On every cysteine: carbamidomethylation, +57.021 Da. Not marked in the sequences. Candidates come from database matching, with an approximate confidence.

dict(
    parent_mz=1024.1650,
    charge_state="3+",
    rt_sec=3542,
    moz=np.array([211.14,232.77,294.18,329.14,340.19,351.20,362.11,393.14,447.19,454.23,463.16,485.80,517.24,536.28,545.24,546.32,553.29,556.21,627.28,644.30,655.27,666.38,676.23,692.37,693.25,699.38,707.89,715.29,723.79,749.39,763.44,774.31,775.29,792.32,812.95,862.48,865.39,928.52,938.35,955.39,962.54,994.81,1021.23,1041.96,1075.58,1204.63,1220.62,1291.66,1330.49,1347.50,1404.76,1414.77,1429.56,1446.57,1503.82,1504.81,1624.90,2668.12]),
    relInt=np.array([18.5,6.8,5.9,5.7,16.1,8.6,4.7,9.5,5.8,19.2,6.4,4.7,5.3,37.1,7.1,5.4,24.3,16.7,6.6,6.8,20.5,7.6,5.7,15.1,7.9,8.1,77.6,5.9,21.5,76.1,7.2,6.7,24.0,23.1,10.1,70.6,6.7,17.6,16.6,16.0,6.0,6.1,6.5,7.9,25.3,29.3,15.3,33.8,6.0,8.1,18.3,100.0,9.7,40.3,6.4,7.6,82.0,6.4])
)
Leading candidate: CSNTTEVYYDNVPIPIENVLGGVGQGFK [0.99]
Formula: C136H208N34O45S
Calculated mass: 3069.4754 Da
Precursor error: -0.7 ppm
Matched intensity: 76%
Backbone bonds with an ion: 16 of 27
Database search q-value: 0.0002
Measured neutral mass: 3069.473 Da
Annotation: int(PI) = 211.14, y2 = 294.18, int(DNV) = 329.14, int(PIE) = 340.19, y3 = 351.20, b3 = 362.11, int(YDN) = 393.14, int(PIEN) = 454.23, b4 = 463.16, y5 = 536.28, int(PIENV) = 553.29, int(PIENVL) = 666.38, b6-NH3 = 676.23, y7 = 692.37, b6 = 693.25, y14-NH3^2+ = 699.38, y14^2+ = 707.89, y8 = 749.39, b7-H2O = 774.31, b7-NH3 = 775.29, b7 = 792.32, y16^2+ = 812.95, y9 = 862.48, b8-NH3 = 938.35, b8 = 955.39, y11 = 1075.58, y12 = 1204.63, b11-NH3 = 1330.49, b11 = 1347.50, y14 = 1414.77, b12-NH3 = 1429.56, b12 = 1446.57, y16 = 1624.90
Apparently also in the isolation window: DWSGVVIAYEPVWAIGTGK/2 at m/z 1024.53, with y6 = 546.32, b6 = 644.30, y9 = 928.52, y11 = 1220.62, y12 = 1291.66, y14 = 1503.82

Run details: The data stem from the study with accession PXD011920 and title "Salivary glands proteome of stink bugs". Salivary glands of four mature females per species dissected, sonicated in extraction buffer, centrifuged; reduced, alkylated, 2D Clean-Up Kit, in-solution trypsin digestion; nanoLC-ESI Q Exactive Plus, positive mode. Experimental condition: material: salivary glands (mature females); extract: soluble protein, trypsin digest. Digested with trypsin. The instrument was Q Exactive Plus.